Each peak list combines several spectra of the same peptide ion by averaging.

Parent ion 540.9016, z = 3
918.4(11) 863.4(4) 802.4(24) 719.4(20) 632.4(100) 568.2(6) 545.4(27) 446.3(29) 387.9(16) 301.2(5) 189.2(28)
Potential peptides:
  S[Phospho]FGRSDSTASVDSPK (very low)
  SFGRS[Phospho]DSTASVDSPK (very low)
  SFGRSDS[Phospho]TASVDSPK (very low)
The site of the modification is ambiguous.
Fragment assignments, assuming the first:
- 632.4: y6
- 446.3: y4 or y9(2+)
- 545.4: y5
- 719.4: b7-98
- 918.4: b8

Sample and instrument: The origin of the sample is Zea mays. The spectra were recorded with HCD fragmentation. Expect fragment mass errors of up to 0.5 m/z.